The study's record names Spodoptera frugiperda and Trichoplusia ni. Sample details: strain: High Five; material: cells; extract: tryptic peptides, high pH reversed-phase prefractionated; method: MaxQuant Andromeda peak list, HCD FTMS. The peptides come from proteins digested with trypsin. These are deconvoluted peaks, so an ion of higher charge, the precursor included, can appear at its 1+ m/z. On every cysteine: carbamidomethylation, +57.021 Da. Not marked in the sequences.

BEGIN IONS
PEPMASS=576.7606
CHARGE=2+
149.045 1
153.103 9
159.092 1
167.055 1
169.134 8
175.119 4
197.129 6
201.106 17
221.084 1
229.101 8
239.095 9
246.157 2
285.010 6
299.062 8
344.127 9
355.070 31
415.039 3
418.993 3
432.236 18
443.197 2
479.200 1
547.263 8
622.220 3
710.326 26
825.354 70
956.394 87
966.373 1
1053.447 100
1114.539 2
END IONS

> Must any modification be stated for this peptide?
No.

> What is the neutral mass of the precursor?
The value is 1151.507 Da, the product of (m/z − 1.00728) and 2.

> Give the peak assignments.
y(1) +R (175.12); y(2) +A (246.16); y(3) +W (432.24); y(4) +D (547.26); y(5) +Y (710.33); y(6) +D (825.35); y(7) +M (956.39); y(8) +P (1053.45); b(2) +VP (197.13); b(4) +MD (443.20); a(2) (169.13); int(PM-CO) (201.11); int(PM) (229.10); int(PMD) (344.13); int(PMDYD) (622.22); imm. W (159.09)

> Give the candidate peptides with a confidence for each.
1) VPMDYDWAR, 0.99

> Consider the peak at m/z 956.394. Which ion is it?
The identity of the m/z 956.394 peak is y(7): the last 7 residues (MDYDWAR), charge 1+.

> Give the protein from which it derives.
ATP-citrate synthase (LOC118278502, A0A9R0F5G6, Spodoptera frugiperda), residues 816 to 824; the same sequence is also encoded elsewhere (other genes: 2).